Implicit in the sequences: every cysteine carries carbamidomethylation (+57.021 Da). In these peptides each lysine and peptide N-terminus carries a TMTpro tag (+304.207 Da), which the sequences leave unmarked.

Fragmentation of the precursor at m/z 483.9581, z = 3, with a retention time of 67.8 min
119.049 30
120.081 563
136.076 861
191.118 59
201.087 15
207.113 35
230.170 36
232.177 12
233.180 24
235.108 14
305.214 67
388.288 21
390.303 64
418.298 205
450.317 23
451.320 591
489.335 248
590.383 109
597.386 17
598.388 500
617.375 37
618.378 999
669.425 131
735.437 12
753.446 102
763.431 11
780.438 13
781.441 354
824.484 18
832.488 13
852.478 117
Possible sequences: {"IAEYAFK": "99%"}
Modifications: only the fixed ones | Formula: C57[13C]14H110N10[15N]4O17 | Calculated mass: 1448.8524 Da | Error: +0.0 ppm | Explained intensity: 95% | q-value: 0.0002 | Organism: Rattus norvegicus | Observed mass: 1448.852 Da | Stretches of unproven order: none
Explained peaks:
- y1, 451.320
- y2, 598.388
- y3, 669.425
- y4, 832.488
- b1, 418.298
- b2, 489.335
- b3, 618.378
- b4, 781.441
- b5, 852.478
- b4-H2O, 763.431
- a1, 390.303
- a3, 590.383
- a4, 753.446
- a5, 824.484
- int(AE), 201.087
- int(YA-CO), 207.113
- int(YA), 235.108
- imm(F), 120.081
- imm(Y), 136.076
- tag ion, 305.214

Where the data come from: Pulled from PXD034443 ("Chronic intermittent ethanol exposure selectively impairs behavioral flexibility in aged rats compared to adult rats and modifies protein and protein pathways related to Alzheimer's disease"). Organism: Rattus norvegicus. Sample details: material: hippocampus; time: aged (70 weeks old at start); tmt mix: ethanol gavage and water gavage rats; fraction: 11. The proteins were cleaved with trypsin. Instrument: Q Exactive HF.